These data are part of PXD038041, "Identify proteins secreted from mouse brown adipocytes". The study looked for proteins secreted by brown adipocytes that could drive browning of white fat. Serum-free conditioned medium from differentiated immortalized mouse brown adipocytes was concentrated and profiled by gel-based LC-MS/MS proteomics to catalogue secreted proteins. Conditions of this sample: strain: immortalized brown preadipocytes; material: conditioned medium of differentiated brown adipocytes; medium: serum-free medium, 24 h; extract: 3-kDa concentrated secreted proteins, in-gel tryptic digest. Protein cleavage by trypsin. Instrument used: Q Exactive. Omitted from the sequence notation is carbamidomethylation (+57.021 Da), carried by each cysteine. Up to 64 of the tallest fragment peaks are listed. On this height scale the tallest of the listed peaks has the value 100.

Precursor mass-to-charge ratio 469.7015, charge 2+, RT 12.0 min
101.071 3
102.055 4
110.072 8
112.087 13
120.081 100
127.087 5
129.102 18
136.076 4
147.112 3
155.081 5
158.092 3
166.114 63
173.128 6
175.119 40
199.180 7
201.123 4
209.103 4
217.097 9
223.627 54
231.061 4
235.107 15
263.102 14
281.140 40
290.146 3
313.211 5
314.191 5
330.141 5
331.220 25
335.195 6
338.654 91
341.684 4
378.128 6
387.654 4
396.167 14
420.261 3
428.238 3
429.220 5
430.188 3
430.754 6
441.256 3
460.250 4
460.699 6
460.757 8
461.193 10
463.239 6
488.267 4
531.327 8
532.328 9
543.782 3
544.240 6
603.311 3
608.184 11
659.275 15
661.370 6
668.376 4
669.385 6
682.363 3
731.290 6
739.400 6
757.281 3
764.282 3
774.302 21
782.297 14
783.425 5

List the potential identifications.
1. FDDDDRR (prob. 99%)

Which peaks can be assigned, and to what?
* 112.09 = R-NH3 immonium
* 120.08 = F immonium
* 158.09 = y1-NH3
* 175.12 = y1
* 231.06 = int. DD
* 235.11 = a2
* 263.10 = b2
* 281.14 = y4++
* 313.21 = y2-H2O
* 314.19 = y2-NH3
* 330.14 = y5-NH3++
* 331.22 = y2
* 338.65 = y5++
* 378.13 = b3
* 387.65 = y6-NH3++
* 396.17 = y6++
* 428.24 = y3-H2O
* 429.22 = y3-NH3
* 460.70 = precursor-H2O++
* 461.19 = precursor-NH3++
* 608.18 = b5
* 659.28 = y5-NH3
* 764.28 = b6
* 774.30 = y6-NH3

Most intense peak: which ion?
The ion at m/z 120.081 is F immonium, corresponding to the immonium ion of phenylalanine.

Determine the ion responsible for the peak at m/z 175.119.
m/z 175.119 is due to y1, that is, the last residue (R), charge 1+.

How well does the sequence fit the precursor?
Calculated m/z 469.7018 implies an error of -0.6 ppm.

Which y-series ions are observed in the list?
y1, y2, y4, y5 and y6.